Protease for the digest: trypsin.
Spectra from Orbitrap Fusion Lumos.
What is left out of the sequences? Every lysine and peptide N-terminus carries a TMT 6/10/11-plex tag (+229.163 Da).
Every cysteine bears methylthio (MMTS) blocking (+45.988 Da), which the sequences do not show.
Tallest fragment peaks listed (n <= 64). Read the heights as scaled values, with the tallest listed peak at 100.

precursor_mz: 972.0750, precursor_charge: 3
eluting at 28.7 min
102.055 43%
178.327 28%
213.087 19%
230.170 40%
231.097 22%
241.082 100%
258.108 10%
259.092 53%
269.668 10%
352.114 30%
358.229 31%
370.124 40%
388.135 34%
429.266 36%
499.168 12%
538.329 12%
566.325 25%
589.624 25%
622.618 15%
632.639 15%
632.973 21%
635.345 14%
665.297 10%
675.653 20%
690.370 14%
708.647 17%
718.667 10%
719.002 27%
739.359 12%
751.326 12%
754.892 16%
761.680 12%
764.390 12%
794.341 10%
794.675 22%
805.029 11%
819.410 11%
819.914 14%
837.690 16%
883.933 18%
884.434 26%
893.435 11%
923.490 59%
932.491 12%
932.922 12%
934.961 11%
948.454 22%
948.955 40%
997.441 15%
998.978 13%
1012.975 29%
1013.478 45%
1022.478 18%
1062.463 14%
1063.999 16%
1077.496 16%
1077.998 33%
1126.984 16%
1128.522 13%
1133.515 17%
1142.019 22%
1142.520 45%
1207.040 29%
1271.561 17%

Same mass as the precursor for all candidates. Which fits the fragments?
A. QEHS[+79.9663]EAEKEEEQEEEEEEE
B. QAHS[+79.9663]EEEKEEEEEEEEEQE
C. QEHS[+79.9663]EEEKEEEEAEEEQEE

Choose B, QAHS[+79.9663]EEEKEEEEEEEEEQE. Number of matched b and y ions: 4 for A, 6 for B and 2 for C.

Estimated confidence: very strong, 99%
Peak labels: 102.055 = imm(E); 230.170 = whole tag; 258.108 = y2-H2O; 259.092 = y2-NH3; 358.229 = b1; 388.135 = y3-NH3; 429.266 = b2; 538.329 = a3; 566.325 = b3; 635.345 = b4-H3PO4; 690.370 = b8-H3PO4++; 739.359 = b8++; 754.892 = b9-H3PO4++; 764.390 = b5-H3PO4; 819.410 = b10-H3PO4++; 819.914 = b10-H3PO4++ M+1; 883.933 = b11-H3PO4++; 884.434 = b11-H3PO4++ M+1; 893.435 = b6-H3PO4; 932.922 = b11++; 948.454 = b12-H3PO4++; 948.955 = b12-H3PO4++ M+1; 997.441 = b12++; 1012.975 = b13-H3PO4++; 1013.478 = b13-H3PO4++ M+1; 1022.478 = b7-H3PO4; 1077.496 = b14-H3PO4++; 1077.998 = b14-H3PO4++ M+1; 1142.019 = b15-H3PO4++; 1142.520 = b15-H3PO4++ M+1